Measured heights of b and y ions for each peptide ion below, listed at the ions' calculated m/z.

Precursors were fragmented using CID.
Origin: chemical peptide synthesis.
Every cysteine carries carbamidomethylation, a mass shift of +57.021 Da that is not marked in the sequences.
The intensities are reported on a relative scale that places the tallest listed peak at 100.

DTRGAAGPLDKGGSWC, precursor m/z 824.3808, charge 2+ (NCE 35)
363.680 1 b8++
365.128 2 y2
373.183 2 b3
420.222 1 b9++
430.204 1 b4
452.160 1 y3
477.736 1 b10++
501.242 4 b5
509.181 1 y4
510.234 1 y9++
566.203 3 y5
570.294 1 b12++
572.279 9 b6
574.264 1 y11++
598.805 1 b13++
609.782 1 y12++
629.300 6 b7
638.293 1 y13++
642.321 1 b14++
694.298 15 y6
716.344 2 y14++
726.353 4 b8
735.360 5 b15++
766.867 100 y15++
809.325 6 y7
839.437 14 b9
922.409 1 y8
954.464 24 b10
1019.461 4 y9
1076.483 7 y10
1082.559 12 b11
1139.580 3 b12
1147.520 3 y11
1196.602 2 b13
1218.557 1 y12
1275.579 3 y13
1283.634 2 b14
1431.680 1 y14
1469.713 1 b15

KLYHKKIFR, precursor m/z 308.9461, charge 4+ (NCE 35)
161.597 1 y2++
175.119 4 y1
188.460 1 y4+++
218.139 5 y3++
224.139 1 b5+++
231.159 25 y5+++
242.186 1 b2
266.838 1 b6+++
271.658 2 b4++
276.845 6 y6+++
282.187 4 y4++
304.532 4 b7+++
322.187 15 y2
331.199 14 y7+++
335.705 3 b5++
346.234 20 y5++
368.894 100 y8+++
399.753 1 b6++
405.250 1 b3
414.764 18 y6++
435.271 5 y3
456.295 1 b7++
496.295 9 y7++
542.309 1 b4
563.366 3 y4
670.404 1 b5
691.461 1 y5
991.584 1 y7

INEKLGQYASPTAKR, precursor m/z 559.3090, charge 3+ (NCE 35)
175.119 7 y1
228.134 11 b2
238.153 1 y4++
243.140 1 b4++
286.679 25 y5++
303.214 3 y2
328.192 1 b6++
330.195 20 y6++
357.177 13 b3
365.714 5 y7++
374.251 7 y3
392.222 2 b7++
447.246 14 y8++
473.753 15 b8++
475.299 13 y4
485.272 8 b4
509.272 12 b9++
511.275 4 y9++
539.786 25 y10++
552.788 2 b10++
572.352 91 y5
596.328 23 y11++
598.356 8 b5
601.314 1 b11++
651.838 7 b12++
655.377 3 b6
659.383 75 y6
660.375 67 y12++
687.357 3 b13++
724.896 97 y13++
730.421 25 y7
751.404 2 b14++
781.918 100 y14++
783.436 17 b7
893.484 7 y8
946.499 6 b8
1017.536 7 b9
1021.543 1 y9
1078.564 1 y10
1104.568 8 b10
1191.648 1 y11
1302.669 1 b12
1373.706 1 b13

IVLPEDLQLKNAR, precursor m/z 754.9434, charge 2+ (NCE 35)
213.160 1 b2
246.156 1 y2
326.244 2 b3
360.199 4 y3
365.222 1 y6++
421.764 1 y7++
423.297 1 b4
479.277 4 y8++
488.294 4 y4
543.799 2 y9++
552.339 1 b5
575.348 1 b10++
592.325 100 y10++
601.378 5 y5
632.369 1 b11++
648.867 62 y11++
667.366 2 b6
698.401 3 y12++
729.437 5 y6
780.450 1 b7
842.521 8 y7
908.509 2 b8
957.548 5 y8
1021.593 2 b9
1086.590 2 y9
1149.688 1 b10
1183.643 31 y10
1263.731 1 b11
1296.727 4 y11
1334.768 1 b12
1395.795 1 y12